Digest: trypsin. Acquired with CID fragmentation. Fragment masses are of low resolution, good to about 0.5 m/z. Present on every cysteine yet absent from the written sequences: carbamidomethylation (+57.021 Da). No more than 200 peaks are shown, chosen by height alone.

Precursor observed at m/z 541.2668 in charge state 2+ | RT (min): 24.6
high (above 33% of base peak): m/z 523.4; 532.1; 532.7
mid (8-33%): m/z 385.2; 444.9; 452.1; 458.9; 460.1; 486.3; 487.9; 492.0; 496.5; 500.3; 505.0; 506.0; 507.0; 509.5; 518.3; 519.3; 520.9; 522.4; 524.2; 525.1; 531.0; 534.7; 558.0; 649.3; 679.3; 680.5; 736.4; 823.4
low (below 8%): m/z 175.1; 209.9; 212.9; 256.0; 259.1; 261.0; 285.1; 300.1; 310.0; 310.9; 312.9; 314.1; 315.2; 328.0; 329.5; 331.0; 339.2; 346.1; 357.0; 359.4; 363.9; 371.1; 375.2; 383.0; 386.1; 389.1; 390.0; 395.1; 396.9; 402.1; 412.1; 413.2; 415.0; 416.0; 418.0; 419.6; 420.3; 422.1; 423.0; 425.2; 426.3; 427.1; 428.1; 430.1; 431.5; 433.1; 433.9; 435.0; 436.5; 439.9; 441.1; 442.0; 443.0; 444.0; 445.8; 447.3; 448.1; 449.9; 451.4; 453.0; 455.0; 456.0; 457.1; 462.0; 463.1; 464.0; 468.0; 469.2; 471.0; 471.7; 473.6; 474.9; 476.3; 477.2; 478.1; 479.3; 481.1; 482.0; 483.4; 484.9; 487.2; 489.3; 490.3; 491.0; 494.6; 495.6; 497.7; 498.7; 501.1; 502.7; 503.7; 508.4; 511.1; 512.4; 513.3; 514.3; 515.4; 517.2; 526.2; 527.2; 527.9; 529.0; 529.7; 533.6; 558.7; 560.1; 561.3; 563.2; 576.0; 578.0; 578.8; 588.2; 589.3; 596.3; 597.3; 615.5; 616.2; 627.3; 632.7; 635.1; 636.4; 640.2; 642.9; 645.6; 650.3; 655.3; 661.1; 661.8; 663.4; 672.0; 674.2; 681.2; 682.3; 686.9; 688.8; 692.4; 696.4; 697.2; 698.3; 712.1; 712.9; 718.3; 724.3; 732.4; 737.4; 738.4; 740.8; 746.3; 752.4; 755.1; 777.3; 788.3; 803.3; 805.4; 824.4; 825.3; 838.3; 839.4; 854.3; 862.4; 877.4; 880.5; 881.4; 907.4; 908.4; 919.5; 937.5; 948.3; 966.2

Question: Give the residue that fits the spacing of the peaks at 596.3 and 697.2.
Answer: The spacing of 100.9 matches threonine (T), whose residue mass is 101.0.

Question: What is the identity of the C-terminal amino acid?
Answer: The residue is arginine (R).

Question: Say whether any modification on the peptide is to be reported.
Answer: No reportable modification.

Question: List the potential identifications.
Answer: GSGGSSYTPIR
P(correct): 99%
Could also be: n/a

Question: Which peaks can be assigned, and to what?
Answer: 259.1 -> b4 | 346.1 -> b5 | 385.2 -> y3 | 386.1 -> y3 iso1 | 433.1 -> b6 | 433.9 -> b6 iso1 | 486.3 -> y4 | 487.2 -> y4 iso1 | 532.1 -> precursor-H2O²⁺ | 596.3 -> b7 | 597.3 -> b7 iso1 | 649.3 -> y5 | 650.3 -> y5 iso1 | 679.3 -> b8-H2O | 697.2 -> b8 | 698.3 -> b8 iso1 | 718.3 -> y6-H2O | 736.4 -> y6 | 737.4 -> y6 iso1 | 823.4 -> y7 | 824.4 -> y7 iso1 | 880.5 -> y8 | 881.4 -> y8 iso1 | 907.4 -> b10 | 908.4 -> b10 iso1 | 937.5 -> y9

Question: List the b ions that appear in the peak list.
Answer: b4, b5, b6, b7, b8 and b10.

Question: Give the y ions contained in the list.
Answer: y3, y4, y5, y6, y7, y8 and y9.

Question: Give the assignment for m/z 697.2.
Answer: The m/z 697.2 peak is b8, meaning the first 8 residues (GSGGSSYT), charge 1+.